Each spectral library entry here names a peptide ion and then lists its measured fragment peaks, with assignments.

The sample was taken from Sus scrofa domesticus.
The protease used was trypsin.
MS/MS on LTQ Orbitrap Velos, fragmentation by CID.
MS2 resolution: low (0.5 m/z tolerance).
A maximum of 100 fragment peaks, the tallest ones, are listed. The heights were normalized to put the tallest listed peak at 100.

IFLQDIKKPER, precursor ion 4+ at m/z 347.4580
103.14	1	?
120.10	19	imm. F
129.14	2	?
131.23	1	?
175.25	3	y1
197.40	2	?
201.52	2	?
225.12	2	?
226.20	7	?
232.33	1	?
233.22	55	a2
234.34	7	?
242.23	5	?
243.17	3	?
244.40	1	?
256.63	1	?
257.64	35	y6^3
261.22	16	b2
262.28	6	?
265.24	6	?
274.33	1	?
291.21	1	?
301.57	1	?
304.23	2	y2
313.54	4	?
320.79	1	?
355.35	2	?
357.37	3	?
364.81	2	?
371.28	2	?
374.37	1	?
375.46	2	?
376.48	100	y9^3
377.32	3	?
386.05	8	y6^2
390.33	2	?
401.32	8	y3
402.38	2	y3+i
419.68	3	?
425.41	75	y10^3
426.02	19	?
426.66	10	?
434.34	1	?
437.35	3	?
443.24	8	y7^2
444.04	3	?
455.71	2	?
490.34	1	?
499.16	7	?
505.40	1	?
507.48	18	y8^2
508.16	7	?
512.90	3	?
529.41	2	y4
563.90	4	y9^2
568.79	1	?
595.46	1	?
596.43	2	?
617.57	2	?
618.33	2	?
Estimated confidence: high, 99%